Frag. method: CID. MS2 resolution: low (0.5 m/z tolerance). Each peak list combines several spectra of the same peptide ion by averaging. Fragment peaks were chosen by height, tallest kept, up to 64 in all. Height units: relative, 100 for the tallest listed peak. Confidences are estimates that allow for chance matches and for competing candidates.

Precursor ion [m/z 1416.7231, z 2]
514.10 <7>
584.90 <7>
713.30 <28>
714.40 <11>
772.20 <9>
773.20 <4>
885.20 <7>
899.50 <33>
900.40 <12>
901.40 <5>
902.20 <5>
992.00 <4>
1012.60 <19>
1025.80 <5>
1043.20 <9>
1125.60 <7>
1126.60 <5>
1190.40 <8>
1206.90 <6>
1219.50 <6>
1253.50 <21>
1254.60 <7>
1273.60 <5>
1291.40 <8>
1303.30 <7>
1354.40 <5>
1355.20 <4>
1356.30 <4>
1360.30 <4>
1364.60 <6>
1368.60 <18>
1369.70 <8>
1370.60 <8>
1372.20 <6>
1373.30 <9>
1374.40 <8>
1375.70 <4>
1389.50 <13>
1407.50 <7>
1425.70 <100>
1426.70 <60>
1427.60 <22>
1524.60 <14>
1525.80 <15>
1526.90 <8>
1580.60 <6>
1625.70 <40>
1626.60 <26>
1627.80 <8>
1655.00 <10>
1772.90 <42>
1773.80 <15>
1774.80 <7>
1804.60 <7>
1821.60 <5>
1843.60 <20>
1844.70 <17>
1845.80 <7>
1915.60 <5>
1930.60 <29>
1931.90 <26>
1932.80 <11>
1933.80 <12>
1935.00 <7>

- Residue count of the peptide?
  The peptide is 26 residues long.

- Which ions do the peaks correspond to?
  * 514.10 = y4
* 713.30 = y7 +GAA
* 899.50 = y8 +W
* 1012.60 = y9 +L
* 1125.60 = y10 +L
* 1253.50 = y11 +Q
* 1368.60 = y12 +D
* 1425.70 = y13 +G
* 1524.60 = y14 +V
* 1625.70 = y15 +T
* 1772.90 = y16 +F
* 1843.60 = y17 +A
* 1930.60 = y18 +S
* 1303.30 = y24++
* 1360.30 = y25++ +N
* 902.20 = b8
* 772.20 = b7-NH3
* 885.20 = b8-NH3
* 1043.20 = b10-NH3
* 1190.40 = b11-NH3
* 1291.40 = b12-NH3
* 1389.50 = b13-H2O
* 714.40 = y7 13C
* 773.20 = b7-NH3 13C
* 900.40 = y8 13C
* 1126.60 = y10 13C
* 1254.60 = y11 13C
* 1369.70 = y12 13C
* 1426.70 = y13 13C
* 1626.60 = y15 13C
* 1773.80 = y16 13C
* 1844.70 = y17 13C

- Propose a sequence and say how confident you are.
  LNMGPEFLSAFTVGDQLLWGAAEPLR - 99%

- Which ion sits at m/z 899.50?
  m/z 899.50 is assigned as y8, that is, the last 8 residues (WGAAEPLR), charge 1+.

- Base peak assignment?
  The annotation at m/z 1425.70 is y13, which stands for the last 13 residues (GDQLLWGAAEPLR), charge 1+.